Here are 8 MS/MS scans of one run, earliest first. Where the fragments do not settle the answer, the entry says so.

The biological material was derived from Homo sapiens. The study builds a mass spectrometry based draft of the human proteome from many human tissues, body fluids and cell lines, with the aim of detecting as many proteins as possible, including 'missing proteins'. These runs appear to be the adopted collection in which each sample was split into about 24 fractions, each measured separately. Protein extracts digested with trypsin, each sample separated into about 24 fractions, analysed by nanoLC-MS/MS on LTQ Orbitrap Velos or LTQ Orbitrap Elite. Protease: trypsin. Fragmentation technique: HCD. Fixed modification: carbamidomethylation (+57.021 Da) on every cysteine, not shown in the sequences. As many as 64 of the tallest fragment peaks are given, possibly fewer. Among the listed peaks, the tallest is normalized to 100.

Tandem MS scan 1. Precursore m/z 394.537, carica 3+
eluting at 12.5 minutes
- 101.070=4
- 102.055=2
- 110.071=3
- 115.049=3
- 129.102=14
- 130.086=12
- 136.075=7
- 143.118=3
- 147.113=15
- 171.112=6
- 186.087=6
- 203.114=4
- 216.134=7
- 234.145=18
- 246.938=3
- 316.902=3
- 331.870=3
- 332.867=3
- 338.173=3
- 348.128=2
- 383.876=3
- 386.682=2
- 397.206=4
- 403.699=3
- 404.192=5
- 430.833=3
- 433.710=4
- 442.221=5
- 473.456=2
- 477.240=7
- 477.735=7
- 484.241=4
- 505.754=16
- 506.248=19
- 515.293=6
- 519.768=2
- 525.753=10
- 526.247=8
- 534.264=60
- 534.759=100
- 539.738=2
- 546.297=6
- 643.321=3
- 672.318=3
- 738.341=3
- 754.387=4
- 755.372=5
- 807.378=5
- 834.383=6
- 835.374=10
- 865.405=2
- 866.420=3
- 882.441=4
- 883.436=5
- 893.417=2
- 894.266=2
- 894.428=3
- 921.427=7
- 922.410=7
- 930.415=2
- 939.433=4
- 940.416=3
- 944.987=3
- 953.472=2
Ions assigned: 147.11 -> y1 +K, 234.15 -> y2 +S, 397.21 -> y3 +Y, 484.24 -> y4 +S, 755.37 -> y6 +N[Deamidated]R, 883.44 -> y7 +Q, 442.22 -> y7^2, 477.74 -> y8^2 +A, 506.25 -> y9^2 +G, 534.76 -> y10^2 +G, 171.11 -> b2 +IG, 129.10 -> y1-H2O, 130.09 -> y1-NH3, 216.13 -> y2-H2O, 738.34 -> y6-NH3, 865.41 -> y7-H2O, 433.71 -> y7-NH3^2, 525.75 -> y10-H2O^2, 526.25 -> y10-NH3^2, 143.12 -> a2, 115.05 -> internal-GG, 186.09 -> internal-GGA, 101.07 -> imm. Q, 136.08 -> imm. Y
Assignment: IGGAQN[Deamidated]RSYSK
Estimated confidence: 80%
Other possibilities: IGGAQ[Deamidated]NRSYSK (15%)

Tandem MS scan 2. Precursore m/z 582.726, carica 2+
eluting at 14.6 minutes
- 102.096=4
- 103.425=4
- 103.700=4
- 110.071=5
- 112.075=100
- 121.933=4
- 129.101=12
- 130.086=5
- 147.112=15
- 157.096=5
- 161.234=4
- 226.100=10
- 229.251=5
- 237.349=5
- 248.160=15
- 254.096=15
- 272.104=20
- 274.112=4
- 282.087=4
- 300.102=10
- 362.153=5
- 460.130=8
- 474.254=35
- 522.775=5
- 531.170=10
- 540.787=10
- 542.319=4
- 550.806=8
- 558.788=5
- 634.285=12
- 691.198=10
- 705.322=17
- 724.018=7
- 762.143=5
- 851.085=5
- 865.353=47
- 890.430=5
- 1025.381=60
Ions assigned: 147.11 -> y1 +K, 248.16 -> y2 +T, 474.25 -> y4 +PE, 634.29 -> y5 +C, 705.32 -> y6 +A, 865.35 -> y7 +C, 1025.38 -> y8 +C, 300.10 -> b2 +[Acetyl]-PC, 460.13 -> b3 +C, 531.17 -> b4 +A, 691.20 -> b5 +C, 129.10 -> y1-H2O, 130.09 -> y1-NH3, 282.09 -> b2-H2O, 112.08 -> a1, 272.10 -> a2
Assignment: [Acetyl]-PCCACPETK
Estimated confidence: 99%
Other possibilities: none

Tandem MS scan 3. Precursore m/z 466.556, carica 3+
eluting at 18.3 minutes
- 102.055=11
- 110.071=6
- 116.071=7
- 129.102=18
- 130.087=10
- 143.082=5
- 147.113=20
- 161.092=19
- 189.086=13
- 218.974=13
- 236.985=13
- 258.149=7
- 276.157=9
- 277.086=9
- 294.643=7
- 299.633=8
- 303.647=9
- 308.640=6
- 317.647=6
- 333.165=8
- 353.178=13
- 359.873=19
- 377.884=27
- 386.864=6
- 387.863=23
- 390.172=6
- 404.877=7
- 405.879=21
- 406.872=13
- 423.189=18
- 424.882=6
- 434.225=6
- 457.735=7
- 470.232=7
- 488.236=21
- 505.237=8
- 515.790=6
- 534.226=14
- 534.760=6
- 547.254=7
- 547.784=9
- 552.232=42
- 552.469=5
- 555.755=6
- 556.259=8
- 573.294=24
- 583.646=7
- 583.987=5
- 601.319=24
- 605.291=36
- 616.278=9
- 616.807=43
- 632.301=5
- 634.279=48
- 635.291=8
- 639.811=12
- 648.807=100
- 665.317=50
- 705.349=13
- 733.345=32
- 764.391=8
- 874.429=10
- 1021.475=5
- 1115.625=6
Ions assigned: 147.11 -> y1 +K, 276.16 -> y2 +E, 423.19 -> y3 +M[Oxidation], 552.23 -> y4 +E, 665.32 -> y5 +L, 333.17 -> y5^2, 764.39 -> y6 +V, 547.78 -> y9^2 +RSS, 605.29 -> y10^2 +D, 648.81 -> y11^2 +S, 189.09 -> b2 +TS, 547.25 -> b5 +DRS, 634.28 -> b6 +S, 317.65 -> b6^2, 733.35 -> b7 +V, 488.24 -> b9^2 +LE, 129.10 -> y1-H2O, 130.09 -> y1-NH3, 258.15 -> y2-H2O, 534.23 -> y4-H2O, 601.32 -> y5-CH4SO, 573.29 -> y10-CH4SO^2, 616.81 -> y11-CH4SO^2, 639.81 -> y11-H2O^2, 616.28 -> b6-H2O, 308.64 -> b6-H2O^2, 161.09 -> a2, 705.35 -> a7, 277.09 -> internal-EM[Oxidation], 390.17 -> internal-LEM[Oxidation], 102.06 -> imm. E
Assignment: TSDRSSVLEM[Oxidation]EK
Estimated confidence: 99%
Other possibilities: none

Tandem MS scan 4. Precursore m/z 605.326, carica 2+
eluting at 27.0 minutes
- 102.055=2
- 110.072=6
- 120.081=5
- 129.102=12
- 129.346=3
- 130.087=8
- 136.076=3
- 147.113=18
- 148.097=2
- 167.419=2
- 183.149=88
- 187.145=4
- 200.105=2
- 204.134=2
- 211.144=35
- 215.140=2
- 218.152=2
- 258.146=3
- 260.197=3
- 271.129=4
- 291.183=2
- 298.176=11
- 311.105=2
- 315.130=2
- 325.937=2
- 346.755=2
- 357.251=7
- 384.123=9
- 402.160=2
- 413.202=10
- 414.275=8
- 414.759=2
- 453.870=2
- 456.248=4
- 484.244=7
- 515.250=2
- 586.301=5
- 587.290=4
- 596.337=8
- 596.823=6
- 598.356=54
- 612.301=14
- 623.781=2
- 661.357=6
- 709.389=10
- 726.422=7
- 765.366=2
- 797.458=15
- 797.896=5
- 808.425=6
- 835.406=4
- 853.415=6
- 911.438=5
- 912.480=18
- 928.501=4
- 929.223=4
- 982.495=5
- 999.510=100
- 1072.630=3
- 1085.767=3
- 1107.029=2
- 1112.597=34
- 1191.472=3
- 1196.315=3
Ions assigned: 147.11 -> y1 +K, 260.20 -> y2 +L, 357.25 -> y3 +P, 414.28 -> y4 +G, 598.36 -> y6 +PS, 726.42 -> y7 +Q, 797.46 -> y8 +A, 912.48 -> y9 +N[Deamidated], 999.51 -> y10 +S, 1112.60 -> y11 +L, 211.14 -> b2 +PL, 298.18 -> b3 +S, 413.20 -> b4 +N[Deamidated], 484.24 -> b5 +A, 612.30 -> b6 +Q, 853.42 -> b9 +PSG, 129.10 -> y1-H2O, 130.09 -> y1-NH3, 709.39 -> y7-NH3, 982.50 -> y10-NH3, 835.41 -> b9-H2O, 183.15 -> a2, 456.25 -> a5, 596.82 -> prec-NH3^2, 200.11 -> internal-AQ, 315.13 -> internal-N[Deamidated]AQ, 402.16 -> internal-SN[Deamidated]AQ
Assignment: PLSN[Deamidated]AQPSGPLK
Estimated confidence: 99%
Other possibilities: none

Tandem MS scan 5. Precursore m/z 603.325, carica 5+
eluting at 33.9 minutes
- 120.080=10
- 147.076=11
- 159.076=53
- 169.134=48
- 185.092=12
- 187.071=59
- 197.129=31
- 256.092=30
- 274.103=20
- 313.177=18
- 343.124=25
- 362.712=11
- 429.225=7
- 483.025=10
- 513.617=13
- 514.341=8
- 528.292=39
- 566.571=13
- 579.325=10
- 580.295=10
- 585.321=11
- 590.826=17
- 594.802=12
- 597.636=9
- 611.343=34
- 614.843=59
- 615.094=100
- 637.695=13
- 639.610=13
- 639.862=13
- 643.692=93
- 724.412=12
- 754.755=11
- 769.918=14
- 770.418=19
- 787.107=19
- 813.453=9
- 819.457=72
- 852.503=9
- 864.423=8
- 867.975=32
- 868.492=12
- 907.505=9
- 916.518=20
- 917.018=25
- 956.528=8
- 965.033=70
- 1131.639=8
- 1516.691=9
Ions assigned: 769.92 -> y13^2, 513.62 -> y13^3, 819.46 -> y14^2 +V, 867.98 -> y15^2 +P, 916.52 -> y16^2 +P, 611.34 -> y16^3, 965.03 -> y17^2 +P, 643.69 -> y17^3, 1131.64 -> y20^2 +PHV, 754.76 -> y20^3, 787.11 -> y21^3 +P, 187.07 -> b2 +DA, 274.10 -> b3 +S, 907.51 -> y16-H2O^2, 956.53 -> y17-NH3^2, 256.09 -> b3-H2O, 343.12 -> b4-H2O, 159.08 -> a2, 169.13 -> internal-PV-CO, 185.09 -> internal-SP, 197.13 -> internal-PV, 429.23 -> internal-PPPH, 528.29 -> internal-PPPHV, 770.42 -> y13^2+i, 917.02 -> y16^2+i
Assignment: DASSPVPPPHVPPPVPPLRPRDRSSTEK
Estimated confidence: 90%
Other possibilities: none

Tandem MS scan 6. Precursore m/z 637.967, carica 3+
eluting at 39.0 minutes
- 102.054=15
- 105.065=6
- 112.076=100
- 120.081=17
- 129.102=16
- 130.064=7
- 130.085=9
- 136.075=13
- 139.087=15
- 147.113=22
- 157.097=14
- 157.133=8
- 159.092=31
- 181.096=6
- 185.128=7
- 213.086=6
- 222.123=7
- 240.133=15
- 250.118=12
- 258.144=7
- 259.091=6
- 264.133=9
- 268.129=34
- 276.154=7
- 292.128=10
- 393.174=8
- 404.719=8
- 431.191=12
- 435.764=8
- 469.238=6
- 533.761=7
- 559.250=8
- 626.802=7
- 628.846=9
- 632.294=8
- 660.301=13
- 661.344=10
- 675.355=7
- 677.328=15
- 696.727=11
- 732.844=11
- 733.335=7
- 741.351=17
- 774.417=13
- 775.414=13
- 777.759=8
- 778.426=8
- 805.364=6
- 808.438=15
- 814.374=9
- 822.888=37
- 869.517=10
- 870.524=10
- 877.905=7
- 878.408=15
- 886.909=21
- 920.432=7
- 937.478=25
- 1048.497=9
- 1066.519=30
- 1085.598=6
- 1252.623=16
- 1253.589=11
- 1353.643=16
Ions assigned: 147.11 -> y1 +K, 276.15 -> y2 +E, 808.44 -> y7, 404.72 -> y7^2, 937.48 -> y8 +E, 469.24 -> y8^2, 1066.52 -> y9 +E, 533.76 -> y9^2, 626.80 -> y10^2 +W, 1353.64 -> y11 +T, 677.33 -> y11^2, 741.35 -> y12^2 +Q, 822.89 -> y13^2 +Y, 886.91 -> y14^2 +Q, 268.13 -> b2 +[Acetyl]-PQ, 431.19 -> b3 +Y, 559.25 -> b4 +Q, 660.30 -> b5 +T, 129.10 -> y1-H2O, 130.09 -> y1-NH3, 258.14 -> y2-H2O, 920.43 -> y8-NH3, 1048.50 -> y9-H2O, 732.84 -> y12-NH3^2, 814.37 -> y13-NH3^2, 877.91 -> y14-H2O^2, 878.41 -> y14-NH3^2, 250.12 -> b2-H2O, 112.08 -> a1, 240.13 -> a2, 632.29 -> prec-NH3^3, 259.09 -> internal-EE, 264.13 -> internal-QY-CO, 292.13 -> internal-QY, 393.17 -> internal-YQT, 102.05 -> imm. E, 120.08 -> imm. F, 136.08 -> imm. Y, 159.09 -> imm. W
Assignment: [Acetyl]-PQYQTWEEFSRAAEK
Estimated confidence: 99%
Other possibilities: none

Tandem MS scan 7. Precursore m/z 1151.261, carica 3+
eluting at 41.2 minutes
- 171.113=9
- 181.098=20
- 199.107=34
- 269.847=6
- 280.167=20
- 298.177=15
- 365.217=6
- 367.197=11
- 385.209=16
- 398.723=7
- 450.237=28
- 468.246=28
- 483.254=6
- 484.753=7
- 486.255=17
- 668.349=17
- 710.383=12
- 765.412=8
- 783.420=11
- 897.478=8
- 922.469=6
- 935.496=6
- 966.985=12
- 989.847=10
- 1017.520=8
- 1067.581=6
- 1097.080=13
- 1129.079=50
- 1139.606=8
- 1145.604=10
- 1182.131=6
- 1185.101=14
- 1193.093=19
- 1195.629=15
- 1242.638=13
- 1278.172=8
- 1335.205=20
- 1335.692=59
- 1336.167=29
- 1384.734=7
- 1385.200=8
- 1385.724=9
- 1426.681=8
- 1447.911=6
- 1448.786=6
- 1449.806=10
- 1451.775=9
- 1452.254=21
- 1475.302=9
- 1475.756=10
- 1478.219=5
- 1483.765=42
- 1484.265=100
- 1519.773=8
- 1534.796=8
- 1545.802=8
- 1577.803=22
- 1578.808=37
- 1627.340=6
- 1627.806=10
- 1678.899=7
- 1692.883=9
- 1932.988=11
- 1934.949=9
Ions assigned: 365.22 -> y3 +FAK, 1335.69 -> y13, 668.35 -> y13^2, 1448.79 -> y14 +L, 1577.80 -> y15 +E, 1932.99 -> y19, 966.99 -> y19^2, 1129.08 -> y23^2, 1193.09 -> y24^2 +Q, 1242.64 -> y25^2 +V, 1278.17 -> y26^2 +A, 1384.73 -> y28^2 +VN, 1483.77 -> y30^2 +PT, 1627.34 -> y33^2 +VST, 199.11 -> b2 +PT, 298.18 -> b3 +V, 385.21 -> b4 +S, 486.26 -> b5 +T, 783.42 -> b8 +PTV, 897.48 -> b9 +N, 1067.58 -> b11 +AV, 1195.63 -> b12 +Q, 1097.08 -> y23-CH4SO^2, 1451.78 -> y30-CH4SO^2, 181.10 -> b2-H2O, 280.17 -> b3-H2O, 367.20 -> b4-H2O, 468.25 -> b5-H2O, 765.41 -> b8-H2O, 171.11 -> a2, 1145.60 -> prec-NH3^3, 483.25 -> internal-PTVNA, 1484.27 -> y30^2+i, 1578.81 -> y15+i
Assignment: PTVSTPTVNAVQPGAVGPSNELPGM[Oxidation]SGRGAQLFAK
Estimated confidence: 90%
Other possibilities: none

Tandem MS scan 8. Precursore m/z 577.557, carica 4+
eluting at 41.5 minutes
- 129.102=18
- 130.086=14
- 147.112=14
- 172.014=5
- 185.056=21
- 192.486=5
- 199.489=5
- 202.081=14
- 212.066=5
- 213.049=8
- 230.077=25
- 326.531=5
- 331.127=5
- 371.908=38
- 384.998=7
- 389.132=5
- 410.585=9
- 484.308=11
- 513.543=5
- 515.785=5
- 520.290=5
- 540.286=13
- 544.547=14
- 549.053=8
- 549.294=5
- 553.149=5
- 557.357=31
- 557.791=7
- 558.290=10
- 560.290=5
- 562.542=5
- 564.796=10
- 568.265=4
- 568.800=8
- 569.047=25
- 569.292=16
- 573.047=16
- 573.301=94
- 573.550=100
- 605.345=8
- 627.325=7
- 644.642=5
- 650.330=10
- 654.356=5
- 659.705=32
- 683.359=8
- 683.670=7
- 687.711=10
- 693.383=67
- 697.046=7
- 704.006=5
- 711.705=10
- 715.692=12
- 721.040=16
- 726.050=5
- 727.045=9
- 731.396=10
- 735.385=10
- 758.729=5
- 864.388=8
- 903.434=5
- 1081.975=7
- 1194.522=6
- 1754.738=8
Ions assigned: 147.11 -> y1 +K, 557.36 -> y9^2, 371.91 -> y9^3, 605.35 -> y15^3, 659.71 -> y16^3 +Y, 693.38 -> y17^3 +T, 520.29 -> y17^4, 731.40 -> y18^3 +N, 230.08 -> b2 +DN, 331.13 -> b3 +T, 1194.52 -> b10, 650.33 -> b16^3, 721.04 -> b18^3 +VL, 129.10 -> y1-H2O, 130.09 -> y1-NH3, 212.07 -> b2-H2O, 213.05 -> b2-NH3, 202.08 -> a2, 573.05 -> prec-H2O^4, 573.30 -> prec-NH3^4, 573.55 -> prec-NH3^4+i
Assignment: DNTYNRVSEDLRSRIEVLK
Estimated confidence: 90%
Other possibilities: none